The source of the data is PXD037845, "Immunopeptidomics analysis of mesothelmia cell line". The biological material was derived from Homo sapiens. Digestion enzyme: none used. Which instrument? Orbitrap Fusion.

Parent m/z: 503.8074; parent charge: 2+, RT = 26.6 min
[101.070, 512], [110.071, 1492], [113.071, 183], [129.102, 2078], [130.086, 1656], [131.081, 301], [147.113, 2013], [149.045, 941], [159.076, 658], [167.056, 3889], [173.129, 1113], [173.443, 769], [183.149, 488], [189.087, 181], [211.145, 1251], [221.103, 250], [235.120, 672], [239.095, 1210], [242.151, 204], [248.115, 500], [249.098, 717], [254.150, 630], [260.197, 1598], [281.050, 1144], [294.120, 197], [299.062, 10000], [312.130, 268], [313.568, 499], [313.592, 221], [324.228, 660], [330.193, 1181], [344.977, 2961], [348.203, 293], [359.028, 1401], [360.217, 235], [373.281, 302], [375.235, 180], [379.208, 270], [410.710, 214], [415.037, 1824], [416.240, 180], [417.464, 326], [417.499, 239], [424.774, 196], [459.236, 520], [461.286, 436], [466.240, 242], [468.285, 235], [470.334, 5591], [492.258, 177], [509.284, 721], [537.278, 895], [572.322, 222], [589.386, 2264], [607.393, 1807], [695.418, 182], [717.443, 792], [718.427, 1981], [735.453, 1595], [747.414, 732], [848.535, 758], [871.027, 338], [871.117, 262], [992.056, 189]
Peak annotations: immonium Q (101.070); immonium H (110.071); y1-H2O (129.102); y1-NH3 (130.086); a2 (131.081); y1 (147.113); b2 (159.076); b3-H2O (254.150); y2 (260.197); int. PLI (324.228); int. HPL (348.203); y3 (373.281); int. IQH (379.208); y7²⁺ (424.774); int. HPLI (461.286); int. SIQH (466.240); y8²⁺ (468.285); y4 (470.334); a5 (509.284); b5 (537.278); y5 (607.393); y6-NH3 (718.427); y6 (735.453); b7 (747.414); y7 (848.535)
ID: ASIQHPLIK - 99%
Mods: none | Precursor error: +3.1 ppm | Share of listed intensity explained: 42% | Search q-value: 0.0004 | Measured neutral mass: 1005.600 Da